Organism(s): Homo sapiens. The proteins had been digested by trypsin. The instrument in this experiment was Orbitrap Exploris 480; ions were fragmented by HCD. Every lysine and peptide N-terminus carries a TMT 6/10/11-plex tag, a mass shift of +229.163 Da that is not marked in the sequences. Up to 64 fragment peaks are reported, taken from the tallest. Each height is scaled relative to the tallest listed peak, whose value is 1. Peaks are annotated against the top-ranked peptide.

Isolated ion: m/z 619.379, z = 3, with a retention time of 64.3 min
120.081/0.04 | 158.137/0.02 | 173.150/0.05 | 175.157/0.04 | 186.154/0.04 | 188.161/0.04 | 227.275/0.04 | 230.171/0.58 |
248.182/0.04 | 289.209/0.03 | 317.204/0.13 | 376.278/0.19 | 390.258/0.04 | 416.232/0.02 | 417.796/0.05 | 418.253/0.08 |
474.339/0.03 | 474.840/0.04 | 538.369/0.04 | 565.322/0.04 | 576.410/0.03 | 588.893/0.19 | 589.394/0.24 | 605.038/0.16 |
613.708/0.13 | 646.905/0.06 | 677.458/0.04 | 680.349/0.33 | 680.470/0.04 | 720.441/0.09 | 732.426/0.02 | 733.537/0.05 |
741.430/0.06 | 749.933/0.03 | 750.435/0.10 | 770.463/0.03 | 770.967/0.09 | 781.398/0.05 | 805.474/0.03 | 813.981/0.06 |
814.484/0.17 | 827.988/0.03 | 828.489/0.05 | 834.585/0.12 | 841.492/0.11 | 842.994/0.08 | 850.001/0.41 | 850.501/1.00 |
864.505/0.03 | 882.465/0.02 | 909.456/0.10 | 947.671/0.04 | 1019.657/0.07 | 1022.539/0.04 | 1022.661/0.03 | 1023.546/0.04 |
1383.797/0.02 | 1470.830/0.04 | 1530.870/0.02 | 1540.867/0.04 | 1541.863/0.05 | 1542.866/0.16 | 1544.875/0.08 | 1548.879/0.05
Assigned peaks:
| m/z | ion |
|---|---|
| 376.278 | y1 |
| 733.537 | y2 |
| 834.585 | y3 |
| 417.796 | y3++ |
| 947.671 | y4 |
| 474.339 | y4++ |
| 538.369 | y5++ |
| 588.893 | y6++ |
| 770.463 | y9++ |
| 317.204 | b1 |
| 418.253 | b2 |
| 565.322 | b3 |
| 680.349 | b4 |
| 781.398 | b5 |
| 909.456 | b6 |
| 1022.539 | b7 |
| 289.209 | a1 |
| 390.258 | a2 |
| 613.708 | precursor-NH3+++ |
| 120.081 | immonium F |
| 230.171 | whole tag |
| 589.394 | y6++ isotope |
| 1023.546 | b7 isotope |
Peptide candidates:
1. STFDTQITKK 99%
Calculated monoisotopic mass: 1855.1023 Da; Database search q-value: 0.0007; Protein: DNA-dependent protein kinase catalytic subunit (PRKDC, P78527); Taxon: Homo sapiens; Observed mass: 1855.115 Da; Termini: one end was not made by the enzyme